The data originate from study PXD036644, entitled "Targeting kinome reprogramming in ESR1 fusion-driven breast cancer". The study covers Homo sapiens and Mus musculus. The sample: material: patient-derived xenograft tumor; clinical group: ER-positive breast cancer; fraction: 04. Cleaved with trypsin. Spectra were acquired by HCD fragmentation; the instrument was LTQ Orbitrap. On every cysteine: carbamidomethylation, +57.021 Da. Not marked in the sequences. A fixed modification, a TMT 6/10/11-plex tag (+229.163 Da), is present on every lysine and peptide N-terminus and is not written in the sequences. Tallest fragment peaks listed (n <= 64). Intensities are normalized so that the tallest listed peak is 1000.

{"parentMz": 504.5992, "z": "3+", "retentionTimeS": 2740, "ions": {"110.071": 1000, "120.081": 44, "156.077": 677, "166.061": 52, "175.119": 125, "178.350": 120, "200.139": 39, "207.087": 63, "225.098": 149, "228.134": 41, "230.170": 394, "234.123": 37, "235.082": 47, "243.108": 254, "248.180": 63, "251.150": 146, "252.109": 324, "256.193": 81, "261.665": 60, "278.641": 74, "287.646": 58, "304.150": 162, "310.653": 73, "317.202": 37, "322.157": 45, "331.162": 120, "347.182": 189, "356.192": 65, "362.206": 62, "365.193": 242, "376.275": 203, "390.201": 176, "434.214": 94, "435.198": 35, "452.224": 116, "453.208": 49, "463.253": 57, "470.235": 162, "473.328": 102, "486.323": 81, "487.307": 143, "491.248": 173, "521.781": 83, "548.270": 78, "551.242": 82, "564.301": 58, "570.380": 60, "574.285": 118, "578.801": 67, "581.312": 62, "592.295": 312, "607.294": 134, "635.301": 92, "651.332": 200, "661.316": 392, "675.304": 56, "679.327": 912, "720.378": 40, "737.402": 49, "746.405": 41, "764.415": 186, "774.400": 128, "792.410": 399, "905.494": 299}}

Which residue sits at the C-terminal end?
Histidine (H).

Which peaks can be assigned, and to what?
[(156.08, "y1 +H"), (243.11, "y2 +S"), (356.19, "y3 +L"), (470.24, "y4 +N"), (607.29, "y5 +H"), (304.15, "y5 2+"), (720.38, "y6 +L"), (390.20, "b1 +C"), (491.25, "b2 +T"), (592.30, "b3 +T"), (679.33, "b4 +S"), (792.41, "b5 +I"), (905.49, "b6 +L"), (521.78, "b7 2+ +H"), (578.80, "b8 2+ +N"), (225.10, "y2-H2O"), (452.22, "y4-H2O"), (453.21, "y4-NH3"), (574.29, "b3-H2O"), (661.32, "b4-H2O"), (774.40, "b5-H2O"), (362.21, "a1"), (463.25, "a2"), (564.30, "a3"), (651.33, "a4"), (764.42, "a5"), (200.14, "int NL-CO"), (228.13, "int NL"), (251.15, "int LH"), (252.11, "int HN"), (365.19, "int LHN"), (110.07, "immonium H"), (230.17, "whole tag")]

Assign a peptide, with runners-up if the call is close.
1. CTTSILHNLSH - 0.99

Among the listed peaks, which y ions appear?
y1, y2, y3, y4, y5 and y6.